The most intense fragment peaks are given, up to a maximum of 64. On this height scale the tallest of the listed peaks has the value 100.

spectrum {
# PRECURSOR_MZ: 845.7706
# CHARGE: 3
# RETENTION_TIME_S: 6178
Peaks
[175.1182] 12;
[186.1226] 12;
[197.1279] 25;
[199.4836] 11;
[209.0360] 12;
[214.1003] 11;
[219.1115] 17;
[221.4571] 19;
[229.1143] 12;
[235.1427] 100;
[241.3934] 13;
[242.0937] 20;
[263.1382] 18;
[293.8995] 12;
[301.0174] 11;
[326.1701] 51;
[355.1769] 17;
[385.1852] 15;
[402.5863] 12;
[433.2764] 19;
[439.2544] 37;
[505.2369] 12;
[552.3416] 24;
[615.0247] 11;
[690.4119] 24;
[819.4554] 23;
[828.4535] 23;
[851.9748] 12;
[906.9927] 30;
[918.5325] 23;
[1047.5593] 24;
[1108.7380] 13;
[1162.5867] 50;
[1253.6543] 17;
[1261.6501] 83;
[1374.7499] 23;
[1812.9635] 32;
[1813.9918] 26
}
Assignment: VYGGQSMPVELIVDEVESGLTGKK
Match probability: 90%
Modifications: none
Calculated mass: 2534.2938 Da
Precursor mass error: -1.5 ppm
Share of listed intensity explained: 65%
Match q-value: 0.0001
Source protein: Pyruvate:ferredoxin oxidoreductase alpha subunit (forA, A0A0K2G835)
Protein positions: 395-418
Matched peaks: 186.1226 [int. GK] | 197.1279 [int. PV] | 235.1427 [a2] | 263.1382 [b2] | 326.1701 [int. PVE] | 433.2764 [y4] | 439.2544 [int. PVEL] | 505.2369 [b5] | 690.4119 [y7] | 819.4554 [y8] | 906.9927 [y17++] | 918.5325 [y9] | 1047.5593 [y10] | 1162.5867 [y11] | 1261.6501 [y12] | 1374.7499 [y13] | 1812.9635 [y17]

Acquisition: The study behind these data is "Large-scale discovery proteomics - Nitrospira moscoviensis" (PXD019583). Origin (species): Nitrospira moscoviensis. Experimental condition: run type: fraction series; strain: M-1; genome: NZ_CP011801.1; material: cells; medium: NOB mineral salts medium with nitrite; setting: membrane bioreactor, steady state; extract: soluble protein fraction, high pH reversed-phase fractionated; fraction: high pH fraction 7. Proteins were subjected to digestion with trypsin. Instrument for these spectra: Q Exactive.